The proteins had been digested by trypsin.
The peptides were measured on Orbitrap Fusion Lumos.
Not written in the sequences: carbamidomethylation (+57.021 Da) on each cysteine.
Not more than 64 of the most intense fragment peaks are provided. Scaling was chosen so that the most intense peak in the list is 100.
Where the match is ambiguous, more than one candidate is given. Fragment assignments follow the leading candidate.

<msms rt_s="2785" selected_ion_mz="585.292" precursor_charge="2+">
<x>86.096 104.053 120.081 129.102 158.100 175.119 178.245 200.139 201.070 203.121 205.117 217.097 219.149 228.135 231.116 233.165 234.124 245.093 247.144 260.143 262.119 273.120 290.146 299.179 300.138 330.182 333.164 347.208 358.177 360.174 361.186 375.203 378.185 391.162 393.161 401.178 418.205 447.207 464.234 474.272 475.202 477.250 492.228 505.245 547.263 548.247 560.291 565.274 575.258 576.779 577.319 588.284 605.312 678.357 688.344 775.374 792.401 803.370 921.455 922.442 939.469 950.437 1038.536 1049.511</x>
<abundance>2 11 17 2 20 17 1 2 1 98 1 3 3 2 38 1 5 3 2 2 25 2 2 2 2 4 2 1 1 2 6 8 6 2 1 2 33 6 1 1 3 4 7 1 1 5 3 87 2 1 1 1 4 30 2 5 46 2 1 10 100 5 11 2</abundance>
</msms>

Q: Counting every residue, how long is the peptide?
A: The peptide is 10 residues long.

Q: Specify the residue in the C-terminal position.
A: It is arginine (R).

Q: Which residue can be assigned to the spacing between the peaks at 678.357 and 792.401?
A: Here the gap is 114.044, a match for asparagine (N) with its residue mass of 114.043.

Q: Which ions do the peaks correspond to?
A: 939.469 y8, 203.121 a2, 565.274 y5, 792.401 y7, 231.116 b2, 418.205 y4, 678.357 y6, 262.119 int. FN, 175.119 y1, 120.081 immonium F, 1038.536 y9, 104.053 immonium M, 922.442 y8-NH3, 375.203 int. FNI, 492.228 b4, 361.186 y3, 378.185 b3, 234.124 int. FN-CO, 548.247 y5-NH3, 775.374 y7-NH3, 605.312 b5, 475.202 b4-NH3, 219.149 int. VF-CO, 290.146 y2, 200.139 int. NI-CO, 86.096 immonium L/I, 273.120 y2-NH3, 401.178 y4-NH3, 228.135 int. NI, 391.162 int. FGAD, 360.174 b3-H2O, 247.144 int. VF, 464.234 a4, 588.284 b5-NH3, 474.272 int. VFNI, 921.455 y8-H2O, 577.319 a5, 547.263 y5-H2O, 576.779 precursor-NH3(2+)

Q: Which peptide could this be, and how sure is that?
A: MVFNIFGADR
ID confidence: 99%

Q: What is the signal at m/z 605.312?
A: m/z 605.312 is due to b5, that is, the first 5 residues (MVFNI), charge 1+.